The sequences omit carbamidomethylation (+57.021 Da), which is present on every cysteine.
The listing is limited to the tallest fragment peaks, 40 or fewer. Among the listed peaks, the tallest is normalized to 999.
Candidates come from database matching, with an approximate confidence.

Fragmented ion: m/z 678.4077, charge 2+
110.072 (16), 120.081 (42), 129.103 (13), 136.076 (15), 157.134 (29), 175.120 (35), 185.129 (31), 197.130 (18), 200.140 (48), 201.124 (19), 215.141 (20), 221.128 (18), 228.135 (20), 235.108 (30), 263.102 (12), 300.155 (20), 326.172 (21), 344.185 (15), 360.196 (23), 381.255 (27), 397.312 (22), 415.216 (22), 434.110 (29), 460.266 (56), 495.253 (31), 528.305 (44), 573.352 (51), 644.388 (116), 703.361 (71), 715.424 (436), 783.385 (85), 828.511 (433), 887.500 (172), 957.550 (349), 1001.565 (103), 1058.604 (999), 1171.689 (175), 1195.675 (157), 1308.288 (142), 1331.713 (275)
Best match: ALLTEIAALWVR 99%
PTMs: none
Molecular formula: C64H106N16O16
Bond coverage: 9 of 11
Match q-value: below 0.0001
Protein match: Fatty acyl-CoA desaturase, putative (BN1205_092570, A0A125YNX2)
Residues the ladder does not order: A1-L2, W10-V11
Peak identities: 157.134 -> a_2; 175.120 -> y_1; 185.129 -> b_2; 197.130 -> int(LT-H2O); 215.141 -> int(LT); 326.172 -> int(LTE-H2O); 344.185 -> int(LTE); 381.255 -> b_4-H2O; 460.266 -> y_3; 528.305 -> b_5; 573.352 -> y_4; 644.388 -> y_5; 715.424 -> y_6; 828.511 -> y_7; 957.550 -> y_8; 1058.604 -> y_9; 1171.689 -> y_10

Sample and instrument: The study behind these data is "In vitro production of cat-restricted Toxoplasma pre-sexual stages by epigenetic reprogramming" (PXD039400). Organisms in this study: Homo sapiens and Toxoplasma gondii RH. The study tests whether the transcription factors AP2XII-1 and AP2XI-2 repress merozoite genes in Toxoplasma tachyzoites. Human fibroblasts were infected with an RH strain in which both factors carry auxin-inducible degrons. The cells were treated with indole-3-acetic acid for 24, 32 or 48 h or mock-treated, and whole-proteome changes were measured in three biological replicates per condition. The sample: strain: RH AP2XII-1 mAID / AP2XI-2 mAID; material: infected human foreskin fibroblast cells; genotype: AP2XII-1 and AP2XI-2 conditional double knockdown (auxin-inducible degron); treatment: indole-3-acetic acid (AP2 depletion); time: 48 h; medium: DMEM with 10% fetal bovine serum. Digested with trypsin. Acquisition was done on Q Exactive HF.